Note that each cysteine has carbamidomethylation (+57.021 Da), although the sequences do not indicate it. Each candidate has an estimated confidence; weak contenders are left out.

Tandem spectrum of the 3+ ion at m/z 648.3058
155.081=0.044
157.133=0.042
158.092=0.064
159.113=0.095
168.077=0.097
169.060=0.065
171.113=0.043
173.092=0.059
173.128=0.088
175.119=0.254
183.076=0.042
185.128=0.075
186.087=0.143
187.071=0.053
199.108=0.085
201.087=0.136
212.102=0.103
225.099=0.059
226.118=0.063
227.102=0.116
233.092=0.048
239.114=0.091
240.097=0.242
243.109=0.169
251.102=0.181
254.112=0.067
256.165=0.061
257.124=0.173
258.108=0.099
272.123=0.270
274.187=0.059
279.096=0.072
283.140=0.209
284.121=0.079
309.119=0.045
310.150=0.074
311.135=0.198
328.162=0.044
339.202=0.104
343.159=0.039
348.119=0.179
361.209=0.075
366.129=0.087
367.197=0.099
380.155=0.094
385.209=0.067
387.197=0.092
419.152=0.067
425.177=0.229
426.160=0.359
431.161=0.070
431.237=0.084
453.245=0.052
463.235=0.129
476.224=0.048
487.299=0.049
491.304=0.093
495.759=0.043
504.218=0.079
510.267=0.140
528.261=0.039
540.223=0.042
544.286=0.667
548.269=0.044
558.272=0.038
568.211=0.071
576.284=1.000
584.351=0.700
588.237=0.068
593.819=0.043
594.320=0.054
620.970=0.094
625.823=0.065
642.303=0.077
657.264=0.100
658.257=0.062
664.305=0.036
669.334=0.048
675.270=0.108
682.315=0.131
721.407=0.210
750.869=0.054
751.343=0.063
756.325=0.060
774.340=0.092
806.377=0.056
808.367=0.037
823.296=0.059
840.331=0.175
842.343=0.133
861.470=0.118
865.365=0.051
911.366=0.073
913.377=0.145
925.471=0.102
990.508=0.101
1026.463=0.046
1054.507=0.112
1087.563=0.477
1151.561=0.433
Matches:
#1 QGAADYSVPEGM[+15.9949]HPNVVR 99%
Modifications: oxidation on M12
Chemical formula: C82H127N25O28S
Precursor mass error: -2.4 ppm
Bond coverage: 14 of 17
Source protein: Xanthine dehydrogenase family protein, large subunit (SPOA0414, Q5LKG7)
Position in protein: 158-175
Protein's organism: Ruegeria pomeroyi
Marked peaks: 175.119 y1, 274.187 y2, 487.299 y4, 584.351 y5, 721.407 y6, 361.209 y6++, 925.471 y8, 463.235 y8++, 1054.507 y9, 1151.561 y10, 576.284 y10++, 625.823 y11++, 669.334 y12++, 750.869 y13++, 186.087 b2, 257.124 b3, 328.162 b4, 861.470 y8-CH4SO, 431.237 y8-CH4SO++, 990.508 y9-CH4SO, 1087.563 y10-CH4SO, 544.286 y10-CH4SO++, 593.819 y11-CH4SO++, 168.077 b2-H2O, 169.060 b2-NH3, 239.114 b3-H2O, 240.097 b3-NH3, 310.150 b4-H2O, 311.135 b4-NH3, 425.177 b5-H2O, 426.160 b5-NH3, 588.237 b6-H2O, 675.270 b7-H2O, 774.340 b8-H2O, 158.092 a2, 642.303 prec-H2O+++, 187.071 int AD, 199.108 int PE-CO, 212.102 int PN, 227.102 int PE, 233.092 int YS-H2O, 251.102 int YS, 258.108 int AAD, 279.096 int DY, 348.119 int DYS-H2O, 366.129 int DYS, 431.161 int PEGM[+15.9949], 594.320 y11-CH4SO++ M+1
Apparently also in the isolation window: EAALACGDGPIHS (2+), giving 201.087 b2, 243.109 y2, 272.123 b3, 385.209 b4, 453.245 y4, 510.267 y5, 682.315 y7, 842.343 y8, 913.377 y9, 1026.463 y10

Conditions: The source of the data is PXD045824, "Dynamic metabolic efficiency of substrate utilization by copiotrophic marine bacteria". The study covers Alteromonas macleodii and Ruegeria pomeroyi DSS-3. Two copiotrophic marine bacteria, Ruegeria pomeroyi DSS-3 and Alteromonas macleodii MIT1002, were grown in batch culture on glucose, acetate, or both at equal carbon equivalents. Growth, uptake, respiration and gene and protein expression were followed through the growth cycle to understand determinants of bacterial growth and carbon use efficiency. Proteomes of biological triplicates were measured by label-free LC-MS/MS. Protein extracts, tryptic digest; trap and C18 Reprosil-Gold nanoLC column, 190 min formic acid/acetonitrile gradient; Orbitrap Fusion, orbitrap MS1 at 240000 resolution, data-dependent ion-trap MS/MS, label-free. Experimental condition: strain: DSS-3; material: cells; medium: acetate. Protease for the digest: trypsin. Acquisition instrument: Orbitrap Fusion.